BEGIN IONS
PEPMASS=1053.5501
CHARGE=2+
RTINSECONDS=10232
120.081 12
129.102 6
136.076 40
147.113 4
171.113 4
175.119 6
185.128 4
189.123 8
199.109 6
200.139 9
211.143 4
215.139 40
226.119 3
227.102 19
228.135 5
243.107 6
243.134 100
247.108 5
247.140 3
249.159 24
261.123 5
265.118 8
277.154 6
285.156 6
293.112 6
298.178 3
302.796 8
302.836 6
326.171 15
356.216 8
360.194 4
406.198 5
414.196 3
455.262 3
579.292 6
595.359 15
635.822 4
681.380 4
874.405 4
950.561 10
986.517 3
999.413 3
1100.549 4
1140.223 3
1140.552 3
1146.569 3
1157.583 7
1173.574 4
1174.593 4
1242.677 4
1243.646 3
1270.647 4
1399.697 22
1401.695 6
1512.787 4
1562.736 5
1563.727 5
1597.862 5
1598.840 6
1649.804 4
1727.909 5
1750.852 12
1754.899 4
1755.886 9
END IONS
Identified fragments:
ion	m/z
y2 +IG	189.123
y15	1750.852
b2 +IE	243.134
b3 +I	356.216
b6 +PEV	681.380
b8 +LR	950.561
b13	1512.787
b15 +LE	1754.899
y2-H2O	171.113
a2	215.139
internal PE-CO	199.109
internal IP	211.143
internal PE	227.102
internal YI-CO	249.159
internal PY	261.123
internal EY-CO	265.118
internal YI	277.154
internal NGL	285.156
internal EY	293.112
internal PEV	326.171
internal LEY	406.198
internal NGLE	414.196
imm(Y)	136.076
Possible sequences:
- IEIPEVLRPYMNGLEYIG	very likely, 90%
Chemical formula: C97H152N22O28S; Precursor error: -0.5 ppm; Share of listed intensity explained: 60%; Cleavages seen: 7 of 17; Protein's organism: Proteus mirabilis; Observed mass: 2105.086 Da

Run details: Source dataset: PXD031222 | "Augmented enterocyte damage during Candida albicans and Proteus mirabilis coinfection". The study covers Candida albicans and Proteus mirabilis HI4320. The sample: strain: HI4320; medium: KBM cell culture medium; treatment: none (unconditioned medium); time: 5 h. Proteins were subjected to digestion with trypsin. Acquisition instrument: Q Exactive HF.